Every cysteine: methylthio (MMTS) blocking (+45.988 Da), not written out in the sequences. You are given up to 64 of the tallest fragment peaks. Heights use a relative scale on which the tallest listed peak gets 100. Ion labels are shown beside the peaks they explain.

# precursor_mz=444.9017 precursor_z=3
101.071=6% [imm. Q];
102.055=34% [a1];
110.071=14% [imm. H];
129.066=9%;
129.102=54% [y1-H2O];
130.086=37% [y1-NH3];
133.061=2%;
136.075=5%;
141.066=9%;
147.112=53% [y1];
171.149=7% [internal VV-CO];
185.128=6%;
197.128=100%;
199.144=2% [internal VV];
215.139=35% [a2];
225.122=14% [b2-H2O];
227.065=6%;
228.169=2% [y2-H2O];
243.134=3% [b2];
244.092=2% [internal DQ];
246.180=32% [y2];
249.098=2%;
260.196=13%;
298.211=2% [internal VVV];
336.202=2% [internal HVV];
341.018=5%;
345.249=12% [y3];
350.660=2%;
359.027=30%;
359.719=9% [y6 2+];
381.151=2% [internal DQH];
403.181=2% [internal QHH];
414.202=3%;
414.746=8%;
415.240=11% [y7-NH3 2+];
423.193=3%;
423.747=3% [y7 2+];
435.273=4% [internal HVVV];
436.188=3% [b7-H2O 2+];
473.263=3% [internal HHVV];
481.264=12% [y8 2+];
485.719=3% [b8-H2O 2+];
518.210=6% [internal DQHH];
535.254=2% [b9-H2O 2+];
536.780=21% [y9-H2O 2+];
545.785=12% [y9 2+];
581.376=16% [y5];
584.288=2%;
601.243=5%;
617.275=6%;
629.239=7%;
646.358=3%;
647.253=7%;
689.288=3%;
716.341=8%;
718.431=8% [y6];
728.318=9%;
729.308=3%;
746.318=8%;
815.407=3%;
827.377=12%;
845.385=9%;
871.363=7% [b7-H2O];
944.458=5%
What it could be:
* ELEDQHHVVVK (99%)
Mods: none; Intensity explained: 60%; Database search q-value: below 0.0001; Protein's organism: Saccharomyces cerevisiae; Neutral mass: 1331.683 Da; Order taken from the database: E1-L2, H7-V8

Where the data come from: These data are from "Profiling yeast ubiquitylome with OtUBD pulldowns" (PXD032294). The biological source of the sample is Saccharomyces cerevisiae. Recorded for this sample: material: whole cell lysate, affinity pulldown eluate; medium: YPD; time: mid-exponential phase. Peptides were produced with trypsin as the protease. Measured on Q Exactive.